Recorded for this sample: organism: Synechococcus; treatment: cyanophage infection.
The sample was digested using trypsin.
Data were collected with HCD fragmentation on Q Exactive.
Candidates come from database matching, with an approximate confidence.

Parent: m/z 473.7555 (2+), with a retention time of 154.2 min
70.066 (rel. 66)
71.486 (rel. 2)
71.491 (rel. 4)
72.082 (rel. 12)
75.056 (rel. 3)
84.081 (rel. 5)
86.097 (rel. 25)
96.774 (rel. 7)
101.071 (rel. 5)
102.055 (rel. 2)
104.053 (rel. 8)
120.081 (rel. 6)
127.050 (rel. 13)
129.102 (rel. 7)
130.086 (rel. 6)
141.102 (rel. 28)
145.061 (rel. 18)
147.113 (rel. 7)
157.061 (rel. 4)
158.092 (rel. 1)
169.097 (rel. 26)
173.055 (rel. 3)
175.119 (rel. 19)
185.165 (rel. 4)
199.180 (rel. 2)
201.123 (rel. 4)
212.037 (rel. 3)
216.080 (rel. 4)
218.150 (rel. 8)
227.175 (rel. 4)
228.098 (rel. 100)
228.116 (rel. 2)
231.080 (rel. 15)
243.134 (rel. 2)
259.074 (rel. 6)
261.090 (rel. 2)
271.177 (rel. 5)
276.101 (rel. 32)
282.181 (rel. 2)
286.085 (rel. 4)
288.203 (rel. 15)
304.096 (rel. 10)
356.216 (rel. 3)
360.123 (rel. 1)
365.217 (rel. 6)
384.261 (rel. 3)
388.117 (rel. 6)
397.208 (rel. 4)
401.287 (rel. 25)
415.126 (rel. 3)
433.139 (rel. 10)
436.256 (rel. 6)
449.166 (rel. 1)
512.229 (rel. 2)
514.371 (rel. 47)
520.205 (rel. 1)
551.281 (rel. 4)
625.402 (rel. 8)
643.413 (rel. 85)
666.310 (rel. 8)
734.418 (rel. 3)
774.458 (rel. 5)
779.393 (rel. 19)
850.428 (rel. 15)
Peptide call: [Carbamidomethyl]-DMEIILR
Estimated probability: 80%
Competing matches: D[Carbamidomethyl]MEIILR [10%]
Same sequence; the site is what is uncertain.
Observed mass: 945.496 Da
Peak annotations, assuming the first: y1 (175.119); y2 (288.203); y3 (401.287); y4 (514.371); y5 (643.413); y6 (774.458); b1 (173.055); b2 (304.096); b3 (433.139); y1-NH3 (158.092); y2-NH3 (271.177); y3-NH3 (384.261); y5-H2O (625.402); b2-H2O (286.085); b3-H2O (415.126); a1 (145.061); a2 (276.101); int II-CO (199.180); int II (227.175); int EI (243.134); int ME (261.090); int EII (356.216); L/I immonium (86.097); E immonium (102.055); M immonium (104.053)